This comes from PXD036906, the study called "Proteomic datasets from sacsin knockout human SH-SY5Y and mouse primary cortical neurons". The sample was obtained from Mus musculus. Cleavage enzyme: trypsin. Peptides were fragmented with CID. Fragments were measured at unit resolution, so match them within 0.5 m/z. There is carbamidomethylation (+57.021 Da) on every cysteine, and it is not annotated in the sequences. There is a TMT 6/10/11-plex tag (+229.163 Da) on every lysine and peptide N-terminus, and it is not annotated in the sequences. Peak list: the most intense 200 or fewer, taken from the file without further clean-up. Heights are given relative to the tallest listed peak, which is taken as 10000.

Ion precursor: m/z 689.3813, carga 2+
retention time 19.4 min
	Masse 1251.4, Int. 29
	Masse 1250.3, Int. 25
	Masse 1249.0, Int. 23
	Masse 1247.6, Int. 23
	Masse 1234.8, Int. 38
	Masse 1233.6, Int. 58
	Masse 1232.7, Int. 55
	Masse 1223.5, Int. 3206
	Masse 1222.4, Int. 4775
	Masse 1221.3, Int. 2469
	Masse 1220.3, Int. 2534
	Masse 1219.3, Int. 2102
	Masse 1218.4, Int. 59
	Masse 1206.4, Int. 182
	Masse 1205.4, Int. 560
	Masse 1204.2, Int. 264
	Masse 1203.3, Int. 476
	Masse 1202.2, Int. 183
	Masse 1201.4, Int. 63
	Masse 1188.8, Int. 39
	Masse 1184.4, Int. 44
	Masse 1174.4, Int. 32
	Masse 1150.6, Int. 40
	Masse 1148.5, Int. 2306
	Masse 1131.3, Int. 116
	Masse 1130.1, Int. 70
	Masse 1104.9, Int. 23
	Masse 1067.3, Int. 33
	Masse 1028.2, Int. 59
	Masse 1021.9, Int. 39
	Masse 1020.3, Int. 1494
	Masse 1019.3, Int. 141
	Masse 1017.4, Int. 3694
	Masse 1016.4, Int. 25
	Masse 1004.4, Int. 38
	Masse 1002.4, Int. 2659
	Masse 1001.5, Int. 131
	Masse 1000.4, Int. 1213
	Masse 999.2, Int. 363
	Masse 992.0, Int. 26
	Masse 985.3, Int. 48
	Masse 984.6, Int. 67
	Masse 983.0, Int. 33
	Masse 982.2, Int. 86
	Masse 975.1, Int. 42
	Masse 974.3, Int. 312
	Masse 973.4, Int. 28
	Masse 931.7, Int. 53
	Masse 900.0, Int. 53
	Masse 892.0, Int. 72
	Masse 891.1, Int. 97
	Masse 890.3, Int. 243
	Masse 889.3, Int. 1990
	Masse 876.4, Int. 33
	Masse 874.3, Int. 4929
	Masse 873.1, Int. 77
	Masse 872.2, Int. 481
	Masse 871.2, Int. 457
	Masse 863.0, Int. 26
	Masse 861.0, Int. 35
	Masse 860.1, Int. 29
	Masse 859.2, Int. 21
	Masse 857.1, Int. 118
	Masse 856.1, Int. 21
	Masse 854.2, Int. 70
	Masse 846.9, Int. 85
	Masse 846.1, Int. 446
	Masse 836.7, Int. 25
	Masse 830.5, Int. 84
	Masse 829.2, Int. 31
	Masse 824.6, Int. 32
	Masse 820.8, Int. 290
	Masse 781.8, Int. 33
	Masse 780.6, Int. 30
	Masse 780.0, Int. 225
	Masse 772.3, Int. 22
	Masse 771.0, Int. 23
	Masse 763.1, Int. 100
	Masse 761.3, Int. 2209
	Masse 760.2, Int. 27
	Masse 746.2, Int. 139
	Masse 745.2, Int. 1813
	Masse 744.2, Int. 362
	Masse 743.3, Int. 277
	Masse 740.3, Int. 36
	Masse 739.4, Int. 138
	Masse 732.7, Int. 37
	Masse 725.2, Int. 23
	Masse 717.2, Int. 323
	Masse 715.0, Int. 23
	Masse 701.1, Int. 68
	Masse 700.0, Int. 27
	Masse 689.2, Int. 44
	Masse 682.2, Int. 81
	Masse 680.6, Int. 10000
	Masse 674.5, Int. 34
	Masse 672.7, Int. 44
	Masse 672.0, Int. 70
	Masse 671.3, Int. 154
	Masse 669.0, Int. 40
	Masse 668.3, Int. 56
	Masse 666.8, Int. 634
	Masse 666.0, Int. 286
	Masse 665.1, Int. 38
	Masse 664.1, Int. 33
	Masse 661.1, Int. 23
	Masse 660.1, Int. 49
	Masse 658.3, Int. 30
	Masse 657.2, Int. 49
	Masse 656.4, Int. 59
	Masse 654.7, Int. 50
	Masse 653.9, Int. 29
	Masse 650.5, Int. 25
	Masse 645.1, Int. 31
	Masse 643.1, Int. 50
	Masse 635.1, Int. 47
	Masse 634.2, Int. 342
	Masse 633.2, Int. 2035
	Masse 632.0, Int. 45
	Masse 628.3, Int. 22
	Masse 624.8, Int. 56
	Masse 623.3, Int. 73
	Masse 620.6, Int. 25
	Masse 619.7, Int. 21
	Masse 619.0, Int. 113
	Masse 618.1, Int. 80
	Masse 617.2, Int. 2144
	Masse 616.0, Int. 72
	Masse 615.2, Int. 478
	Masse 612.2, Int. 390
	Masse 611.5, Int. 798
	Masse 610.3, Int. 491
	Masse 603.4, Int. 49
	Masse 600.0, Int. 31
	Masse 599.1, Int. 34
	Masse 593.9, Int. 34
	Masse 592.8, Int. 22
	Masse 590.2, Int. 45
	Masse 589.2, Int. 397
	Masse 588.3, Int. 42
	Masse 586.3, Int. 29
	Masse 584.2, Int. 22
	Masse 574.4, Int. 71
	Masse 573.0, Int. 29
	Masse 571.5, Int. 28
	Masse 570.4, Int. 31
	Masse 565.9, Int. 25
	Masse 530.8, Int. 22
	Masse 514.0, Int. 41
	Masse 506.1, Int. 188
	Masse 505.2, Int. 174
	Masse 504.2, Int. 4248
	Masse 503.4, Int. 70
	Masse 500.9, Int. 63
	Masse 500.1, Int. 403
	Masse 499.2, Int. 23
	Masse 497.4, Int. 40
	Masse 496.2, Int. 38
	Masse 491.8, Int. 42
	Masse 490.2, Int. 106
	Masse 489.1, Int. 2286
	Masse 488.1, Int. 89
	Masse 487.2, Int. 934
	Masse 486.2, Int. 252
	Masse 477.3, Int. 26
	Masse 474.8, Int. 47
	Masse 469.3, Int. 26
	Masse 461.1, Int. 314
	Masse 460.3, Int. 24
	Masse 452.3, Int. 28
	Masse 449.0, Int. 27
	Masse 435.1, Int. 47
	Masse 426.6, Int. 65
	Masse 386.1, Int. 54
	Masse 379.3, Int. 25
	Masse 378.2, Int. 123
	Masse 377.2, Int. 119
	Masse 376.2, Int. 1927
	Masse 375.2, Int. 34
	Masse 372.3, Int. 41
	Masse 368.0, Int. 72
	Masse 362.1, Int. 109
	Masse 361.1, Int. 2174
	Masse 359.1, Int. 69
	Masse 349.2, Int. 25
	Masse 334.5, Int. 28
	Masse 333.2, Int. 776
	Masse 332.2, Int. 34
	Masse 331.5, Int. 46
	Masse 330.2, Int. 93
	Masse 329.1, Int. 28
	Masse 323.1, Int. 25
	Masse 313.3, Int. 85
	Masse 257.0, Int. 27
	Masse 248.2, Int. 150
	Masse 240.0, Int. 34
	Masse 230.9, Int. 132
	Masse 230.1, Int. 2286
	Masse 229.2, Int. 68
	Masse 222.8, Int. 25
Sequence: MQQQEQK
Posterior probability: 99%
Competing matches: none
Modifications: only the fixed ones | Calculated monoisotopic mass: 1376.7488 Da | Matched intensity: 58% | Backbone bonds with an ion: 6 of 6 | Neutral mass: 1376.748 Da | Order not fixed by the main ion series: none
Annotated peaks: 333.2 a1 | 361.1 b1 | 362.1 b1 isotope | 376.2 y1 | 377.2 y1 isotope | 461.1 a2 | 486.2 y2-H2O | 487.2 y2-NH3 | 488.1 y2-NH3 isotope | 489.1 b2 | 490.2 b2 isotope | 500.1 y6-H2O++ | 504.2 y2 | 505.2 y2 isotope | 589.2 a3 | 615.2 y3-H2O | 617.2 b3 | 618.1 b3 isotope | 633.2 y3 | 634.2 y3 isotope | 680.6 prec-H2O++ | 717.2 a4 | 743.3 y4-H2O | 745.2 b4 | 746.2 b4 isotope | 761.3 y4 | 874.3 b5 | 889.3 y5 | 890.3 y5 isotope | 974.3 a6 | 1000.4 y6-NH3 | 1001.5 y6-NH3 isotope | 1002.4 b6 | 1017.4 y6